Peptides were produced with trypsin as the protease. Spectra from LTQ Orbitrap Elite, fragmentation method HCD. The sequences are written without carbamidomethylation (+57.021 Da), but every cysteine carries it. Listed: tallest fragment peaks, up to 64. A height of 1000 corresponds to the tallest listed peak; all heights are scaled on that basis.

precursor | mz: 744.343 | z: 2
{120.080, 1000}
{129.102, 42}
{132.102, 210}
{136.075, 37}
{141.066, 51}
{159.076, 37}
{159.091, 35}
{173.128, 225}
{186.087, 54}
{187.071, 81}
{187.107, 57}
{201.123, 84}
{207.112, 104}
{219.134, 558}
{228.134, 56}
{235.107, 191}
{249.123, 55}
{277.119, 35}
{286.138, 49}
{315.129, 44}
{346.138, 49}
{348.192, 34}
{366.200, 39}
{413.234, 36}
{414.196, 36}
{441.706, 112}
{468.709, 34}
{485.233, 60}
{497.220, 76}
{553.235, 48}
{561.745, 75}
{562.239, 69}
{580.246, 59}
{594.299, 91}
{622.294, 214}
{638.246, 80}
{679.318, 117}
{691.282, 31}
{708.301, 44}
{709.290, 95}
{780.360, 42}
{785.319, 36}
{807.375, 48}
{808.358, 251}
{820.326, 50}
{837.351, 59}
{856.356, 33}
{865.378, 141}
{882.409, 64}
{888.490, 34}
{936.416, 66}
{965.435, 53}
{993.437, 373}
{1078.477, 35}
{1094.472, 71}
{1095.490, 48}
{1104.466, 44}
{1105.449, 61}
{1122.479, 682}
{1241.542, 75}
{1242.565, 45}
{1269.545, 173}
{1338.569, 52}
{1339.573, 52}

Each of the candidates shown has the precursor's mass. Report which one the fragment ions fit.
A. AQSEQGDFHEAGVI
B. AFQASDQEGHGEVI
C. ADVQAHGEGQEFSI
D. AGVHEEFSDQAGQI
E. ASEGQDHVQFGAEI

Candidate C: ADVQAHGEGQEFSI.

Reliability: confident, 99%
Peak identities: 132.102 (y1), 219.134 (y2), 366.200 (y3), 187.071 (b2), 286.138 (b3), 414.196 (b4), 485.233 (b5), 622.294 (b6), 679.318 (b7), 808.358 (b8), 865.378 (b9), 993.437 (b10), 497.220 (b10++), 1122.479 (b11), 561.745 (b11++), 1269.545 (b12), 201.123 (y2-H2O), 348.192 (y3-H2O), 1104.466 (b11-H2O), 1105.449 (b11-NH3), 553.235 (b11-NH3++), 1338.569 (b13-H2O), 159.076 (a2), 594.299 (a6), 780.360 (a8), 186.087 (int(GQ)), 207.112 (int(FS-CO)), 228.134 (int(VQ)), 235.107 (int(FS)), 249.123 (int(EF-CO)), 277.119 (int(EF)), 315.129 (int(EGQ)), 120.080 (immonium F), 1339.573 (b13-H2O isotope)